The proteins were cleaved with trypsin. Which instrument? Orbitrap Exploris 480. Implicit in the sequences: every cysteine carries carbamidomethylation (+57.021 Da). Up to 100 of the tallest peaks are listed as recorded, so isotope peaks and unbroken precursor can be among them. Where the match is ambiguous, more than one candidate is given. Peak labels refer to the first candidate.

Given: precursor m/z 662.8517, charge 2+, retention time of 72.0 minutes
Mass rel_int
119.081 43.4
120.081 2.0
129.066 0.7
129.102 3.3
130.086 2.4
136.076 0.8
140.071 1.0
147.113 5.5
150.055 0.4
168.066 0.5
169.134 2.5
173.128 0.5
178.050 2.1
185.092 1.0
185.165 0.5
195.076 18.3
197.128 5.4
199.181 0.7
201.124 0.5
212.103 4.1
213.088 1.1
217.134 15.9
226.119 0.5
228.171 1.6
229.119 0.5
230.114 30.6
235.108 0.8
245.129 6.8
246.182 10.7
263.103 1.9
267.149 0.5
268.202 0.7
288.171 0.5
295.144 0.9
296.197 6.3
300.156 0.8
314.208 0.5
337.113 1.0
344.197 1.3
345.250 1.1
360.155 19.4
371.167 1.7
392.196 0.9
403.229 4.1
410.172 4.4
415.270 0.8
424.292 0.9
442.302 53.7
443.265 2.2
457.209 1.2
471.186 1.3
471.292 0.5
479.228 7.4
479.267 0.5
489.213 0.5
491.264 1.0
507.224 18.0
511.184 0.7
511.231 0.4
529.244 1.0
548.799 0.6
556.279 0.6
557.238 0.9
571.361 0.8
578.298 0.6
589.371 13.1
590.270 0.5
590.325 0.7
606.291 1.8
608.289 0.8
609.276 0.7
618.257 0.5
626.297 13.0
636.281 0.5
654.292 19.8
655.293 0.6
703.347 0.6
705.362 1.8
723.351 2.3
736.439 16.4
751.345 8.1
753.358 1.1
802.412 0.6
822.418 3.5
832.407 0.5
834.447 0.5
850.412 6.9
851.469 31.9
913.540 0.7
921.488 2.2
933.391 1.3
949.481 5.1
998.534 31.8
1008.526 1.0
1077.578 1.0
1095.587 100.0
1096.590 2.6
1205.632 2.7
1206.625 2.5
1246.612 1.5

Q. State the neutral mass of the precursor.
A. 1323.689 Da = 2 × (m/z − 1.00728).

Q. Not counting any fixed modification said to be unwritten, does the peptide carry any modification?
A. No modification to report.

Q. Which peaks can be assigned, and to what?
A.
y1 +K	147.113
y2 +V	246.182
y3 +V	345.250
y4 +P	442.302
y5 +F	589.371
y6 +F	736.439
y7 +D	851.469
y8 +F	998.534
y9 +P	1095.587
b2 +TQ	230.114
y1-H2O	129.102
y1-NH3	130.086
y2-H2O	228.171
y4-H2O	424.292
y7-NH3	834.447
y9-H2O	1077.578
y10-H2O	1205.632
b2-H2O	212.103
b2-NH3	213.088
b4-NH3	457.209
int(PV-CO)	169.134
int(PV)	197.128
int(PF-CO)	217.134
int(QP)	226.119
int(FD-CO)	235.108
int(PF)	245.129
int(FD)	263.103
int(FF-CO)	267.149
int(FF)	295.144
int(PVV)	296.197
int(FPV)	344.197
int(PFD)	360.155
int(FFP)	392.196
int(FDF)	410.172
int(FPVV)	443.265
int(FFPV)	491.264
int(PFDF)	507.224
int(FDFF)	557.238
int(PFDFF)	654.292
int(PFDFFP)	751.345
imm(F)	120.081
int(PFDFF) iso1	655.293
y9 iso1	1096.590

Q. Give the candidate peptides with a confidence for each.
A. TQPFDFFPVVK (prob. 99%)